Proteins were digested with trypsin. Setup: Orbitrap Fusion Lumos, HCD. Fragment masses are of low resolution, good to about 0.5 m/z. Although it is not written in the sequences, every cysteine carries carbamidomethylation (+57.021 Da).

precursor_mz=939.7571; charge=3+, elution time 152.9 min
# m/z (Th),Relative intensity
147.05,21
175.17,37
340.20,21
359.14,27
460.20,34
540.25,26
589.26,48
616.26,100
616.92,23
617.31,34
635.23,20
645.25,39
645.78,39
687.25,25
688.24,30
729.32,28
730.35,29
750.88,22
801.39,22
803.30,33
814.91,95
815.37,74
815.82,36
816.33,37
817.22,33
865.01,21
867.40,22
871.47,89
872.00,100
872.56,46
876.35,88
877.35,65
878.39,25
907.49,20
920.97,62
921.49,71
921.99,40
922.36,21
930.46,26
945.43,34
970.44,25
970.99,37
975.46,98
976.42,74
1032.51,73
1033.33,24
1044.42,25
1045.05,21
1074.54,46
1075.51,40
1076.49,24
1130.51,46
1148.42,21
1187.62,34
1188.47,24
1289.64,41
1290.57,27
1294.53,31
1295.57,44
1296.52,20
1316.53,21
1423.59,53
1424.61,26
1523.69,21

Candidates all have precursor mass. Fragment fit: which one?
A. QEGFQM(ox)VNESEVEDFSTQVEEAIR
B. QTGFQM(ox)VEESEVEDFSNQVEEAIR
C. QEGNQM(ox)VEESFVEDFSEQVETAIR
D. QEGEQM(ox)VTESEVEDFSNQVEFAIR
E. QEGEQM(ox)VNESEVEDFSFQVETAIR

Candidate C: QEGNQM(ox)VEESFVEDFSEQVETAIR. A count of matched b and y ions gives 9 for A, 6 for B, 14 for C, 5 for D and 8 for E.

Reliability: almost certain, 99%
Interpreted peaks:
mz,ion
1032.51,y9
1423.59,y12
589.26,y5
1295.57,b11
175.17,y1
460.20,y4
945.43,y8
803.30,b7
1294.53,y11
688.24,y6
359.14,y3
540.25,b5-17
1424.61,y12 13C
687.25,b6-17
1044.42,b9-17
1033.33,y9 13C
1148.42,b10
1523.69,b13
1296.52,b11 13C